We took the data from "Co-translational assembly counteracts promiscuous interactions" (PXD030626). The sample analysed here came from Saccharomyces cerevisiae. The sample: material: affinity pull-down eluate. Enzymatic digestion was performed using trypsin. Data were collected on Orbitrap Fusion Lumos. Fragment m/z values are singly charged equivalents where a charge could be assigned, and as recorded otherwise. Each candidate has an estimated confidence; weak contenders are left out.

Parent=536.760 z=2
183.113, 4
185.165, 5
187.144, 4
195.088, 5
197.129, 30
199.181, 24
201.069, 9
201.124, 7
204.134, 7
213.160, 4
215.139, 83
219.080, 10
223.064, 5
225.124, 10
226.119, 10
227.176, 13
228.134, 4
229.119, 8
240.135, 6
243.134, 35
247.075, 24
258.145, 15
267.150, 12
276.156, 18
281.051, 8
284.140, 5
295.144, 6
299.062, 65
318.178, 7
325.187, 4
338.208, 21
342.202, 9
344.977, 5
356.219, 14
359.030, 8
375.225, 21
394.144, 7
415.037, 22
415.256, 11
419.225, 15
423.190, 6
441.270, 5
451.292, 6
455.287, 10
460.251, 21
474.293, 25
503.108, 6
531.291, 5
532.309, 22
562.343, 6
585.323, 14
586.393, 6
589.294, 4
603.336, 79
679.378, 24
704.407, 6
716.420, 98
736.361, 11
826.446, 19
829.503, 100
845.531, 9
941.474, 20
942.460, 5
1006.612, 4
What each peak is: 204.134 (y2), 318.178 (y3), 419.225 (y4), 532.309 (y5), 679.378 (y6), 826.446 (y7), 941.474 (y8), 247.075 (b2), 394.144 (b3), 258.145 (y5-NH3^2), 219.080 (a2)
Call: MDFFLTNGK
P(correct): 99%
Calculated mass: 1071.5059 Da | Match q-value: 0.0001 | From protein: Elongator complex protein 2 (ELP2, P42935) | Residues: 352-360 | Species: Saccharomyces cerevisiae | Neutral mass: 1071.505 Da